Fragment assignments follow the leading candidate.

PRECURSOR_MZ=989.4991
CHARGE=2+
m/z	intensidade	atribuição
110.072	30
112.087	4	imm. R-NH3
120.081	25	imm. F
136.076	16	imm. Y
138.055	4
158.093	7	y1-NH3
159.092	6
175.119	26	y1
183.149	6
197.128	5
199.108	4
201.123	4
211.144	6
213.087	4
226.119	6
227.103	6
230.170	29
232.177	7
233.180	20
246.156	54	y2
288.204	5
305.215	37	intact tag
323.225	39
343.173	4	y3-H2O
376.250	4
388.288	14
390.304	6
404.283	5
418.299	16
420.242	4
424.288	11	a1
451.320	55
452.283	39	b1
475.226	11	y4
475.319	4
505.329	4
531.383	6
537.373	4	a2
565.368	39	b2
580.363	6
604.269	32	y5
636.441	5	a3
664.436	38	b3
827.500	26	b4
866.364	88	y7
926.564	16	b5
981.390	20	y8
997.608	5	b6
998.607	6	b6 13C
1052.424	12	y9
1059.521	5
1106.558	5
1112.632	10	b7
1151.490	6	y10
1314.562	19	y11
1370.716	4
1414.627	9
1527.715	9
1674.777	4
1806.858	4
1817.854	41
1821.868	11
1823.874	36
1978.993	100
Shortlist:
#1 [TMTpro]-FLVYVAN[Deamidated]FDENDAR (very high)
PTMs: a TMTpro tag on the N-terminus and deamidation on N7; Error: +1.6 ppm; Bonds covered: 11 of 13; Protein: Rab GDP dissociation inhibitor (GDI2, A0A9F3QTF2); Position in protein: 130-143; Taxon: Python bivittatus; Neutral mass: 1976.984 Da; Order taken from the database: F8-D9, N11-D12

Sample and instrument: Taxon: Python bivittatus. The sample: material: heart ventricle tissue; mixed: pooled feeding timepoints (TMT multiplex). Proteins were proteolysed with trypsin. Spectrometer: Q Exactive HF-X. The software merged each recognised isotope cluster into one peak at charge 1.